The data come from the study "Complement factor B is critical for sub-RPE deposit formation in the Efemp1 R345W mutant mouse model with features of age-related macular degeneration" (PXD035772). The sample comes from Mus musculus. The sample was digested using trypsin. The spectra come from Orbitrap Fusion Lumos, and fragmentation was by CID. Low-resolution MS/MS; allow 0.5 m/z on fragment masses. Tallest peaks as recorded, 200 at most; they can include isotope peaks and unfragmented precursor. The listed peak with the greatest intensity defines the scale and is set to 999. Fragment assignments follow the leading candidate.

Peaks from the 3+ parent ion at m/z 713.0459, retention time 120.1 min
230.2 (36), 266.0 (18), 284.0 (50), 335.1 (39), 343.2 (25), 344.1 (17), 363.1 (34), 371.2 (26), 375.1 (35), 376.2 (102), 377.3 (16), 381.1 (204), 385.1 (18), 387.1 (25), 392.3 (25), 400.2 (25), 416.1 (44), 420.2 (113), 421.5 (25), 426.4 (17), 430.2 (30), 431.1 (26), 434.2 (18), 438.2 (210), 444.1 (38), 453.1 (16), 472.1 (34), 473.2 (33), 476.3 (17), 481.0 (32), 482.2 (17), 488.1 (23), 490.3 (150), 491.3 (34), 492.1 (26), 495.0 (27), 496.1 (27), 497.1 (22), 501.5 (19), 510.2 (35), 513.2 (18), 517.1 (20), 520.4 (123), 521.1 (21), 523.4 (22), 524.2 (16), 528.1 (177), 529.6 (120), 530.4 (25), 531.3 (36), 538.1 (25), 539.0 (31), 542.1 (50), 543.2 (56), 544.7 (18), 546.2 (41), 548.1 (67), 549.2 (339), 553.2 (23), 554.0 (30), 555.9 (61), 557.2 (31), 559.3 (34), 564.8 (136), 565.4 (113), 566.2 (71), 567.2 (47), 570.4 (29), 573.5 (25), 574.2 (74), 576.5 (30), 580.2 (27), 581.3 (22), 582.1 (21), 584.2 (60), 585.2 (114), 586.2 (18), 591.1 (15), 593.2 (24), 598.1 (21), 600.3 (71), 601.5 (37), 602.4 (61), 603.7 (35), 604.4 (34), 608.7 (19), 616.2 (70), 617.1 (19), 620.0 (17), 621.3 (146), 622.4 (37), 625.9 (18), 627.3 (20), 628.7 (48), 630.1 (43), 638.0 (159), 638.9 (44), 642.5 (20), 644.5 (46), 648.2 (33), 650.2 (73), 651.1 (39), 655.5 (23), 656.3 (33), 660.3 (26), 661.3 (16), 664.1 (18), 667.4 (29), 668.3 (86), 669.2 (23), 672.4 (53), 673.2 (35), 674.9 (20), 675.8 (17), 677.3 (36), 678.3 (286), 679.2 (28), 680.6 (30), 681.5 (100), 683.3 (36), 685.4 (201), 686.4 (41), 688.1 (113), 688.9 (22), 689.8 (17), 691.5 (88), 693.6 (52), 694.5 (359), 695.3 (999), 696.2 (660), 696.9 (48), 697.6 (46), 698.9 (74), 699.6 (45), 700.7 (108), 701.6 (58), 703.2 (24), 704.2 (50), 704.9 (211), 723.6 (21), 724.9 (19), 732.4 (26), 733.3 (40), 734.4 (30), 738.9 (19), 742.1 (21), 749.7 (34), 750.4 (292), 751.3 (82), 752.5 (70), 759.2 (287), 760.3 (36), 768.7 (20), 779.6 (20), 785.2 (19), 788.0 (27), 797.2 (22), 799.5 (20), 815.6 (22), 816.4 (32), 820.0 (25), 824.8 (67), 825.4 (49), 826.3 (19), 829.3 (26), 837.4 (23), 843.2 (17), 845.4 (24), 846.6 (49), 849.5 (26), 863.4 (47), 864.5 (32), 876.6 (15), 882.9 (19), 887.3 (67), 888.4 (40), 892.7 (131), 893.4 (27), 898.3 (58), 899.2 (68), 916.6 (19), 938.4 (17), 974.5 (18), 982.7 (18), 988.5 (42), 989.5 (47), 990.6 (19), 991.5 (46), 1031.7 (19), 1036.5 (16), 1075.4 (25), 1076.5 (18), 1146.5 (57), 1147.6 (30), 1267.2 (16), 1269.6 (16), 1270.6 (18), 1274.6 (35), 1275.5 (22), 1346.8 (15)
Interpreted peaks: 376.2: y1 +K[TMT6plex], 490.3: y2 +N, 621.3: y3 +M, 863.4: y5 +IE, 991.5: y6 +Q, 343.2: b1 +[TMT6plex]-L, 816.4: b6, 988.5: b8 +AT, 1075.4: b9 +S, 1146.5: b10 +A, 1274.6: b11 +Q, 638.0: b11++, 694.5: b12++ +I, 564.8: b10-H2O++, 685.4: b12-H2O++, 759.2: b13++ or b5, 377.3: y1 13C, 491.3: y2 13C, 622.4: y3 13C, 864.5: y5 13C, 1076.5: b9 13C, 1147.6: b10 13C, 1275.5: b11 13C
Best match: [TMT6plex]-LEEASGATSAQIEMNK[TMT6plex]
ID confidence: confident, 99%
Calculated mass: 2136.1138 Da | Mass error: +1.0 ppm | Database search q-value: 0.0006